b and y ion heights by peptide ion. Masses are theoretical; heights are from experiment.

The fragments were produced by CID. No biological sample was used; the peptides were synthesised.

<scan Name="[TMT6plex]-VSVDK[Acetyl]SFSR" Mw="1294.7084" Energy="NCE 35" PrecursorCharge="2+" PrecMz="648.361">
<productMz>329.239 400.739 409.219 416.271 444.255 496.251 515.339 561.306 630.366 666.357 781.384 800.472 880.452 887.504 967.484 1034.572 1121.604</productMz>
<intensity>150 20 20 90 20 40 80 20 1000 920 80 160 60 130 380 50 70</intensity>
<ion>"b1" "b5^2" "y3" "b2" "b6^2" "y4" "b3" "b8^2" "b4" "y5" "y6" "b5" "y7" "b6" "y8" "b7" "b8"</ion>
</scan>

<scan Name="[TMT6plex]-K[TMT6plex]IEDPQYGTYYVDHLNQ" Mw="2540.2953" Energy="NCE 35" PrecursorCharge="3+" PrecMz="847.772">
<productMz>294.218 415.281 472.794 511.262 585.350 587.428 626.289 666.882 695.393 700.512 725.358 745.916 799.368 827.448 829.555 888.421 908.980 944.582 958.514 1016.027 1051.484 1084.557 1141.099 1152.532 1169.693 1198.120 1209.553 1372.617 1597.728</productMz>
<intensity>10 80 1000 40 120 20 40 90 60 10 30 70 680 160 30 40 100 180 160 530 20 80 50 10 20 30 40 20 190</intensity>
<ion>"b1^2" "b3^2" "b4^2" "y4" "b6^2" "b1" "y5" "b7^2" "b8^2" "b2" "y6" "b9^2" "y13^2" "b10^2" "b3" "y7" "b11^2" "b4" "b12^2" "b13^2" "y8" "b14^2" "b15^2" "y9" "b6" "b16^2" "y10" "y11" "y13"</ion>
</scan>

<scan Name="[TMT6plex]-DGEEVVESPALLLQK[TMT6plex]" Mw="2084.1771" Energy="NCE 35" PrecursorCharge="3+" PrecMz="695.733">
<productMz>309.213 345.197 365.755 376.276 402.219 422.297 457.815 504.334 506.342 531.261 549.858 614.379 617.418 660.304 663.913 713.448 730.502 759.372 777.969 842.490 843.586 858.441 871.001 914.624 987.483 1011.676 1074.515 1242.605 1355.689</productMz>
<intensity>22 22 44 956 22 44 44 1000 244 89 111 67 556 333 422 89 178 156 22 89 356 156 67 67 156 44 133 44 44</intensity>
<ion>"y3^2" "b1" "y4^2" "y1" "b2" "y5^2" "y6^2" "y2" "y7^2" "b3" "y8^2" "y9^2" "y3" "b4" "y10^2" "y11^2" "y4" "b5" "y12^2" "y13^2" "y5" "b6" "y14^2" "y6" "b7" "y7" "b8" "b10" "b11"</ion>
</scan>

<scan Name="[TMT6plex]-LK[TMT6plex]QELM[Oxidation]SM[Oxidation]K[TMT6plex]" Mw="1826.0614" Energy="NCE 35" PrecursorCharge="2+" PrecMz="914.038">
<productMz>343.254 376.276 523.311 610.343 700.512 726.404 742.914 757.379 828.571 870.463 957.613 999.505 1070.697 1127.564 1217.733 1304.765 1451.800 1484.822</productMz>
<intensity>182 636 182 727 818 273 1000 273 636 636 1000 364 727 545 455 273 364 273</intensity>
<ion>"b1" "y1" "y2" "y3" "b2" "b8^2" "y8^2" "y4" "b3" "y5" "b4" "y6" "b5" "y7" "b6" "b7" "b8" "y8"</ion>
</scan>

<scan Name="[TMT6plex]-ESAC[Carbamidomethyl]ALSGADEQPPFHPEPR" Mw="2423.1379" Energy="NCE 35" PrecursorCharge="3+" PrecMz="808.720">
<productMz>272.172 318.167 359.213 401.214 440.227 446.245 488.754 498.267 517.282 552.783 617.304 635.326 674.818 677.313 710.336 738.847 748.350 782.394 861.434 874.424 879.447 948.466 963.946 976.500 1005.487 1012.473 1033.473 1076.524 1104.558 1125.520 1191.551 1233.601 1320.594 1348.628 1419.665 1448.652 1476.687 1563.719 1789.826</productMz>
<intensity>330 20 20 10 40 20 530 540 50 20 100 190 50 150 20 20 280 90 480 10 240 200 630 1000 60 30 20 510 70 10 220 40 120 50 10 380 20 20 20</intensity>
<ion>"y2" "y5^2" "b1" "y3" "y7^2" "b2" "y8^2" "y4" "b3" "y9^2" "y10^2" "y5" "y11^2" "b4" "y12^2" "y13^2" "b5" "y6" "b6" "y16^2" "y7" "b7" "b16^2" "y8" "b8" "b17^2" "y19^2" "b9" "y9" "b19^2" "b10" "y10" "b11" "y11" "y12" "b12" "y13" "y14" "b15"</ion>
</scan>

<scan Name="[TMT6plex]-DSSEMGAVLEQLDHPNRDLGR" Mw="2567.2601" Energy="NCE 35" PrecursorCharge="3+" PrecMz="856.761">
<productMz>345.224 365.701 414.228 460.251 482.757 616.353 648.304 660.842 725.363 730.395 779.344 781.905 827.448 831.440 836.366 871.417 895.469 907.403 919.943 960.989 964.507 976.965 1006.471 1025.510 1055.015 1069.026 1112.542 1119.555 1169.071 1197.582 1248.598 1376.656 1604.768 1741.826</productMz>
<intensity>240 10 50 40 1000 10 50 70 30 20 40 40 50 50 210 20 20 60 30 40 50 40 70 20 30 20 510 40 20 70 60 20 310 10</intensity>
<ion>"y3" "y6^2" "y7^2" "y4" "y8^2" "y5" "b4" "y11^2" "y12^2" "y6" "b5" "y13^2" "y7" "y14^2" "b6" "b14^2" "y16^2" "b7" "b15^2" "y17^2" "y8" "b16^2" "b8" "y18^2" "b17^2" "y19^2" "y20^2" "b9" "b19^2" "b20^2" "b10" "b11" "b13" "b14"</ion>
</scan>

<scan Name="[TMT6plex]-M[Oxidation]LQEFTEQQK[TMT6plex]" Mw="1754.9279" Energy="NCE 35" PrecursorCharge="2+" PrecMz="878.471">
<productMz>376.276 377.206 490.290 504.334 505.279 569.801 618.348 632.393 633.830 690.372 747.391 761.435 862.483 894.459 995.507 1009.552 1124.550 1138.594 1252.608 1266.653 1379.737 1380.667</productMz>
<intensity>563 400 273 364 55 18 345 854 146 36 618 455 764 236 182 1000 436 691 236 455 600 636</intensity>
<ion>"y1" "b1" "b2" "y2" "y6^2" "y7^2" "b3" "y3" "y8^2" "y9^2" "b4" "y4" "y5" "b5" "b6" "y6" "b7" "y7" "b8" "y8" "y9" "b9"</ion>
</scan>

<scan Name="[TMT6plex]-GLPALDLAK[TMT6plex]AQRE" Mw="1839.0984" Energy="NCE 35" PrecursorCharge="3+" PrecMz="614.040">
<productMz>287.192 400.276 430.761 432.220 466.280 497.328 503.257 522.822 568.366 580.335 636.877 669.431 672.396 681.450 704.950 720.922 768.979 777.464 796.477 847.030 860.515 909.561 931.552 980.598 1044.636 1343.784</productMz>
<intensity>117 183 17 17 33 17 83 1000 167 350 217 233 33 50 100 433 117 167 733 33 33 17 17 17 17 33</intensity>
<ion>"b1" "b2" "y5^2" "y3" "y6^2" "b3" "y4" "y7^2" "b4" "y8^2" "y9^2" "b9^2" "y10^2" "b5" "b10^2" "y11^2" "b11^2" "y12^2" "b6" "b12^2" "y5" "b7" "y6" "b8" "y7" "y10"</ion>
</scan>